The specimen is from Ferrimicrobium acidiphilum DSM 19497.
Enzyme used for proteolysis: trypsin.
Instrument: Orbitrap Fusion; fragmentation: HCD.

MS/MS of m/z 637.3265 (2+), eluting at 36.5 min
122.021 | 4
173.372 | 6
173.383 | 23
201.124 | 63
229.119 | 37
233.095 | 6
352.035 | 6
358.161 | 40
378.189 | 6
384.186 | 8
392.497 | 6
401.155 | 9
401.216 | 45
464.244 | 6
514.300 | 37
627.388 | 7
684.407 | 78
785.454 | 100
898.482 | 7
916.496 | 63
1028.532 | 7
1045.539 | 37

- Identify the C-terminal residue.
  Arginine, written R.

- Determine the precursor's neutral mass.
  Take the m/z, subtract 1.00728, multiply what remains by 2, and you get 1272.638 Da.

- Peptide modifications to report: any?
  None.

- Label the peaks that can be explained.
  401.216 → y3 +PER
514.300 → y4 +L
627.388 → y5 +L
684.407 → y6 +G
785.454 → y7 +T
916.496 → y8 +M
1045.539 → y9 +E
229.119 → b2 +DL
358.161 → b3 +E
384.186 → y3-NH3
898.482 → y8-H2O
201.124 → a2
233.095 → internal-MT

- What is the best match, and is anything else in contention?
  #1 DLEMTGLLPER (0.99)